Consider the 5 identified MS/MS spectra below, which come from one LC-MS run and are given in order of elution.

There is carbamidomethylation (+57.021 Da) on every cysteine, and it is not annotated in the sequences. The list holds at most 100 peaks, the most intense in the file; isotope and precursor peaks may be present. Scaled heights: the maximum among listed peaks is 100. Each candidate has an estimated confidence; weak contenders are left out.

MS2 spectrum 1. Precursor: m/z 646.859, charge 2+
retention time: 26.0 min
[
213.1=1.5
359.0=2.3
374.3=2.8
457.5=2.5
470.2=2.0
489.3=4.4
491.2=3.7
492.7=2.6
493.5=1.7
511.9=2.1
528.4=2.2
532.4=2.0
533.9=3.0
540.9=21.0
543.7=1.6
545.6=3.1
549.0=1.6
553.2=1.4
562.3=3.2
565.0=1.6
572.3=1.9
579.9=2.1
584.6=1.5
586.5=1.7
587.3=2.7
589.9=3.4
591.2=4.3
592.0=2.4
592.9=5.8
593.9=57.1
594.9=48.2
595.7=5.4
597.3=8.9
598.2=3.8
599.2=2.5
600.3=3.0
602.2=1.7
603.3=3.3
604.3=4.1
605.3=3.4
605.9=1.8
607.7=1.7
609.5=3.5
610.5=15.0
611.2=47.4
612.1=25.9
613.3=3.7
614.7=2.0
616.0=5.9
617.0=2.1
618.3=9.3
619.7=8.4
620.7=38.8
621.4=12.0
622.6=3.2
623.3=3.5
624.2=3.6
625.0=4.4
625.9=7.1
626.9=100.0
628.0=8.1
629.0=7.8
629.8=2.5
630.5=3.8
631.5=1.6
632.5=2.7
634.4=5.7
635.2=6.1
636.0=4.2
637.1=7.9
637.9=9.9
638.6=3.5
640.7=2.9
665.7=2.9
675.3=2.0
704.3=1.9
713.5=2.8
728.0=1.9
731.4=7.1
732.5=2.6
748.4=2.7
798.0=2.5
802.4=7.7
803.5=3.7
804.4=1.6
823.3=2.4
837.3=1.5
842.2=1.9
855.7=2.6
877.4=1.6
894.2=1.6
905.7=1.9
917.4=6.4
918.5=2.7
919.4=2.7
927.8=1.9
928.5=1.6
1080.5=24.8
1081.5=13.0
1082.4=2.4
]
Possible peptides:
  VIYDAIEDVKK [0.90]
Intensity explained: 20%
Protein match: Translation initiation factor IF-2 (infB, A0ABT5UM31)
Assignments: [(374.3, "y3"), (489.3, "y4"), (491.2, "b4"), (540.9, "y9(2+)"), (562.3, "b5"), (597.3, "y10(2+)"), (600.3, "y5-H2O"), (618.3, "y5"), (637.9, "prec-H2O(2+)"), (675.3, "b6"), (713.5, "y6-H2O"), (731.4, "y6"), (732.5, "y6 isotope"), (802.4, "y7"), (803.5, "y7 isotope"), (917.4, "y8"), (918.5, "y8 isotope"), (919.4, "b8"), (1080.5, "y9"), (1081.5, "y9 isotope")]

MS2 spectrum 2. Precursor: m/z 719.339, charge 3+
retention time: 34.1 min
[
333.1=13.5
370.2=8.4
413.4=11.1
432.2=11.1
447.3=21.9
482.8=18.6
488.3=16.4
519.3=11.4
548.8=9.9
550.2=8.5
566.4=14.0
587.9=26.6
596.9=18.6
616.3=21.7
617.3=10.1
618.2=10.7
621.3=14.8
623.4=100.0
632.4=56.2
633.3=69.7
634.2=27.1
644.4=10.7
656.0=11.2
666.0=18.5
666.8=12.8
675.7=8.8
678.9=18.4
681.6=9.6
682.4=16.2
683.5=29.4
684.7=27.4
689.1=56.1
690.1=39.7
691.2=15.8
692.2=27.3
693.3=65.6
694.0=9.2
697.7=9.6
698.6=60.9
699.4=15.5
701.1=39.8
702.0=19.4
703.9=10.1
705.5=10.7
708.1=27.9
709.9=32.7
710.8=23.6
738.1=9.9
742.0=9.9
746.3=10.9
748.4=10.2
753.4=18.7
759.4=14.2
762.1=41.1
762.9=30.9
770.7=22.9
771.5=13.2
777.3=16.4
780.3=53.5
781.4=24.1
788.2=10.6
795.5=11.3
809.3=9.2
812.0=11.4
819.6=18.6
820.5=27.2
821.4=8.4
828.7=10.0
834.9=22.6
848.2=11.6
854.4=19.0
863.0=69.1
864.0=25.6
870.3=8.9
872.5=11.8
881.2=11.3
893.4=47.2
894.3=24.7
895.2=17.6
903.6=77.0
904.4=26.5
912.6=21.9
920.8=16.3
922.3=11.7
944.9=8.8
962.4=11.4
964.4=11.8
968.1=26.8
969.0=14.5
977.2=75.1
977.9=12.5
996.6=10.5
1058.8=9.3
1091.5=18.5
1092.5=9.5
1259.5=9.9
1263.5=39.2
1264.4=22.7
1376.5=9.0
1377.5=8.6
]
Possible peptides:
  LGAGAFVCGEETALM(+15.99)NSVEGK [0.99]
Intensity explained: 44%
Protein match: NADH dehydrogenase (B2M23_11930, A0AAC9QUJ7)
Assignments: [(333.1, "y3"), (370.2, "b5"), (432.2, "y4"), (519.3, "y5"), (596.9, "b12(2+)"), (616.3, "b7"), (617.3, "b7 isotope"), (623.4, "b13-H2O(2+)"), (632.4, "b13(2+)"), (633.3, "y6"), (634.2, "y6 isotope"), (689.1, "b14(2+)"), (780.3, "y7"), (781.4, "y7 isotope"), (819.6, "b16(2+)"), (820.5, "y15(2+)"), (863.0, "b17(2+)"), (893.4, "y8"), (894.3, "y8 isotope"), (903.6, "b18-H2O(2+)"), (912.6, "b18(2+)"), (962.4, "b10"), (964.4, "y9"), (977.2, "b19(2+)"), (1091.5, "b11"), (1092.5, "b11 isotope"), (1263.5, "b13"), (1264.4, "b13 isotope"), (1376.5, "b14"), (1377.5, "b14 isotope")]

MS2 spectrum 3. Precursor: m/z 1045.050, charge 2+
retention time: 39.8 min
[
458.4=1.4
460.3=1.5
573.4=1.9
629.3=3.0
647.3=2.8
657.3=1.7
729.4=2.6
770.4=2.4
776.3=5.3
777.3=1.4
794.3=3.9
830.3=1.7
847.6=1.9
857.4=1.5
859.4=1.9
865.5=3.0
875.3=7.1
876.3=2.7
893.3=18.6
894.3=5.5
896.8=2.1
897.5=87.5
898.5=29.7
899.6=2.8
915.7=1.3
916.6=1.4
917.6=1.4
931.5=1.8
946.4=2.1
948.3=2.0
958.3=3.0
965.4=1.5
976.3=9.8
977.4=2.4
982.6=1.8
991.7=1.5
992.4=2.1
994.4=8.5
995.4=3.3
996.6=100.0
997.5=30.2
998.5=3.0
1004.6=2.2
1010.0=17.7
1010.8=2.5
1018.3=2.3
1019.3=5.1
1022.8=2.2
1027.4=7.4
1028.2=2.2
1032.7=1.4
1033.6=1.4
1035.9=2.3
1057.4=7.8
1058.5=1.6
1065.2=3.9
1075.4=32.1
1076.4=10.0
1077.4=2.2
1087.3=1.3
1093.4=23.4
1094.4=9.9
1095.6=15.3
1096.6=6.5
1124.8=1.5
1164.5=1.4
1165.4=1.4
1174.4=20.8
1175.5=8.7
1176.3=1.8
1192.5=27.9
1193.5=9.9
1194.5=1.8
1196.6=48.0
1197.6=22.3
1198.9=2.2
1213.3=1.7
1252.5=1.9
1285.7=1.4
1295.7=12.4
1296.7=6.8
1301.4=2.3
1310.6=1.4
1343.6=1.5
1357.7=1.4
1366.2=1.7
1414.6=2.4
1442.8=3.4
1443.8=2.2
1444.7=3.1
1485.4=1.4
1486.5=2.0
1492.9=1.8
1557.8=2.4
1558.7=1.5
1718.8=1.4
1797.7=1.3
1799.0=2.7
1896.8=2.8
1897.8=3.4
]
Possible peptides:
  EELCDFVTVVPAGVIELAK [0.99]
Intensity explained: 79%
Assignments: [(629.3, "b5-H2O"), (647.3, "b5"), (729.4, "y7"), (770.4, "y15-H2O(2+)"), (776.3, "b6-H2O"), (777.3, "b6-H2O isotope"), (794.3, "b6"), (865.5, "a7"), (875.3, "b7-H2O"), (893.3, "b7"), (894.3, "b7 isotope"), (897.5, "y9"), (898.5, "y9 isotope"), (976.3, "b8-H2O"), (994.4, "b8"), (995.4, "b8 isotope"), (996.6, "y10"), (997.5, "y10 isotope"), (1035.9, "prec-H2O(2+)"), (1075.4, "b9-H2O"), (1076.4, "b9-H2O isotope"), (1093.4, "b9"), (1094.4, "b9 isotope"), (1095.6, "y11"), (1096.6, "y11 isotope"), (1174.4, "b10-H2O"), (1175.5, "b10-H2O isotope"), (1192.5, "b10"), (1193.5, "b10 isotope"), (1196.6, "y12"), (1197.6, "y12 isotope"), (1295.7, "y13"), (1296.7, "y13 isotope"), (1442.8, "y14"), (1443.8, "y14 isotope"), (1557.8, "y15"), (1558.7, "y15 isotope")]

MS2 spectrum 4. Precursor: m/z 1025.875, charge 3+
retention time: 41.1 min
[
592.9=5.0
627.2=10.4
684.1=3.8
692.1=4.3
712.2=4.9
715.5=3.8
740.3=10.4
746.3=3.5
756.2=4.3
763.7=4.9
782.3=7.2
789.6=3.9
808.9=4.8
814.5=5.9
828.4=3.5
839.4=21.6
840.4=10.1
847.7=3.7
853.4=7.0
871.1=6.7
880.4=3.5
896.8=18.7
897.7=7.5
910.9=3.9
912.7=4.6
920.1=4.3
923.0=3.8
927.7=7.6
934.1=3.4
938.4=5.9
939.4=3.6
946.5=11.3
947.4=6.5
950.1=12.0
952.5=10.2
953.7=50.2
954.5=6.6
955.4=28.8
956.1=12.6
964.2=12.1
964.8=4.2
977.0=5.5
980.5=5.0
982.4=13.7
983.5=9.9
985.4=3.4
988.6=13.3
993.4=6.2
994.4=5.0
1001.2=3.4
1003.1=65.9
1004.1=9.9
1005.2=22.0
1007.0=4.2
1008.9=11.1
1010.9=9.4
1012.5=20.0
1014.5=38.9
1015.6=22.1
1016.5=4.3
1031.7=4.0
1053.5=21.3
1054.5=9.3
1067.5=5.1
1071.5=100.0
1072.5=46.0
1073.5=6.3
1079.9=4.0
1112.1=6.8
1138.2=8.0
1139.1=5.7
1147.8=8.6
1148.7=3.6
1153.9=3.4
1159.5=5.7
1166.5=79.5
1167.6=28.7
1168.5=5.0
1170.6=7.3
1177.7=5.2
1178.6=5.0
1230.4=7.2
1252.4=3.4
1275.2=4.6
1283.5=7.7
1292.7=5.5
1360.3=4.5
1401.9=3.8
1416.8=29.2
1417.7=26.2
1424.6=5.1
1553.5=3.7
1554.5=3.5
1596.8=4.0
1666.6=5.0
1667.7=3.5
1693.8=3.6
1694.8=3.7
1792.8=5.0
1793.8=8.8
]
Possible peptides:
  VAVLQGDVAEALPDWEVIVGPTEAMQIPK [0.90]
Intensity explained: 56%
Assignments: [(782.3, "b8"), (853.4, "b9"), (896.8, "b17(2+)"), (946.5, "y17-H2O(2+)"), (953.7, "b18(2+)"), (955.4, "y17(2+)"), (982.4, "b10"), (983.5, "b10 isotope"), (1003.1, "b19(2+)"), (1012.5, "y18(2+)"), (1014.5, "y9"), (1015.6, "y9 isotope"), (1053.5, "b11"), (1071.5, "y10"), (1072.5, "y10 isotope"), (1112.1, "y20(2+)"), (1147.8, "y21(2+)"), (1166.5, "b12"), (1167.6, "b12 isotope"), (1170.6, "y11"), (1360.3, "b26(2+)"), (1416.8, "b27(2+)"), (1693.8, "b16"), (1694.8, "b16 isotope"), (1792.8, "b17")]

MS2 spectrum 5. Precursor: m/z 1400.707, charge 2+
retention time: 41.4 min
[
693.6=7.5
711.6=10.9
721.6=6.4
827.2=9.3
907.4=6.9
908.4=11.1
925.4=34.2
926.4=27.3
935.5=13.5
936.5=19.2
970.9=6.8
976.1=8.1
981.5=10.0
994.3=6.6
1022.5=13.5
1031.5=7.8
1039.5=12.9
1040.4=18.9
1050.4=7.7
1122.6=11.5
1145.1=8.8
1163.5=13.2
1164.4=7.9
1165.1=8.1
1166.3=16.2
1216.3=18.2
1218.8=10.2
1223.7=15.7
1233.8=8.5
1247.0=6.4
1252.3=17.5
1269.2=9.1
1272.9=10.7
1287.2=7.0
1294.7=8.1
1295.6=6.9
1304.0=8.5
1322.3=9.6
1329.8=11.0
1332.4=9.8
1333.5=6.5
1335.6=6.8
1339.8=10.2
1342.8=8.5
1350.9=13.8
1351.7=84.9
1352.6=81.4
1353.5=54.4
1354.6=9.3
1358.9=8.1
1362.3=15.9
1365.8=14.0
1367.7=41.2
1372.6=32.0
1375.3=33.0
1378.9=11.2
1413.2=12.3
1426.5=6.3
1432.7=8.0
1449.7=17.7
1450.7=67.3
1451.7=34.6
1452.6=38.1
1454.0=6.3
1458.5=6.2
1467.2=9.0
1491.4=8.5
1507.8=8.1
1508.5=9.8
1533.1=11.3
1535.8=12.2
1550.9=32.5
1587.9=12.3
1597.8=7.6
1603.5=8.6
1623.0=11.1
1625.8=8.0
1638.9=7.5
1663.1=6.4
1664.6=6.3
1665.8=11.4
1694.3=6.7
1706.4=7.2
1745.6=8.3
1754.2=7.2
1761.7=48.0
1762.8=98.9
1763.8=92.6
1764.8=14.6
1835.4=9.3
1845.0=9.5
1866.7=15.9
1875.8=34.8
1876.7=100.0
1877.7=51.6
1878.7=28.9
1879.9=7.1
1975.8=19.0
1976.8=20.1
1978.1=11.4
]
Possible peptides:
  GAEIVGAIDVNPDVVGMDIGDFAELGVK [0.90]
Intensity explained: 30%
Protein match: Dihydrodipicolinate reductase (B2M23_10835, A0AAC9QUR9)
Assignments: [(907.4, "b10-H2O"), (925.4, "b10"), (935.5, "y9"), (1022.5, "b11-NH3"), (1031.5, "y10-NH3"), (1039.5, "b11"), (1163.5, "y11"), (1164.4, "y11 isotope"), (1166.3, "y23(2+)"), (1294.7, "y12"), (1295.6, "y12 isotope"), (1351.7, "y13"), (1352.6, "y13 isotope"), (1372.6, "y27(2+)"), (1432.7, "b15-NH3 or y14-H2O"), (1449.7, "b15"), (1450.7, "y14"), (1451.7, "y14 isotope"), (1664.6, "y16"), (1761.7, "y17"), (1875.8, "y18")]

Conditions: This sample is of Eubacterium limosum origin. Proteome of Eubacterium limosum grown on gamma-butyrobetaine to identify enzymes for its demethylation. Four biological replicate cultures were analyzed; comparison to lactate-grown cells comes from earlier datasets. Sample conditions: strain: ATCC 8486; genome: CP019962.1; material: cells; treatment: gamma-butyrobetaine as growth substrate; dose: 50 mM; medium: defined anaerobic low salt medium. For digestion, trypsin was used. Data were collected on Orbitrap Fusion. Low-resolution MS/MS; allow 0.5 m/z on fragment masses.